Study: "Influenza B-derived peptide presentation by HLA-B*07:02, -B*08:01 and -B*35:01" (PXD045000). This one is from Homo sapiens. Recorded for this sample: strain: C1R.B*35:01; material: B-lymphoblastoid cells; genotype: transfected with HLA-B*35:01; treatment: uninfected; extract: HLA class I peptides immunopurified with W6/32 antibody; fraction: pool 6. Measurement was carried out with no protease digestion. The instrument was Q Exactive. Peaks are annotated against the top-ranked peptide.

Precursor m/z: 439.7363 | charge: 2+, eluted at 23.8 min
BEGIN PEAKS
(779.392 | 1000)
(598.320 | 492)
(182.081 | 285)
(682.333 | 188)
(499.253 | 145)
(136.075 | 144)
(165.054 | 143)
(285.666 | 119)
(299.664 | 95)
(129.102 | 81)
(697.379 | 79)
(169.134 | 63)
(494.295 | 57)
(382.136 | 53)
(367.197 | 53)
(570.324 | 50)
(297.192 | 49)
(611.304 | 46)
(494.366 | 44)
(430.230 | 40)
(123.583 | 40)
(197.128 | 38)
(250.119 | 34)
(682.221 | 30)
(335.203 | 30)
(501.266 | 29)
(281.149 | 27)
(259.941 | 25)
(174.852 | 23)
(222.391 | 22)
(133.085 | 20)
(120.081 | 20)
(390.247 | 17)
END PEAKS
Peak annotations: 136.075 imm. Y, 169.134 a2, 182.081 y1, 197.128 b2, 281.149 y2, 297.192 int PAK, 299.664 b6^2, 430.230 int KSDV, 499.253 int PAKSD, 570.324 a6, 598.320 b6, 611.304 y5, 682.333 y6, 697.379 b7, 779.392 y7
Suggested sequence: VPAKSDVY
Probability: 98%
Molecular formula: C40H63N9O13
Calculated mass: 877.4545 Da
Bonds covered: 5 of 7
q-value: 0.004
From protein: Prosaposin (PSAP, P07602)
Position in protein: 307-314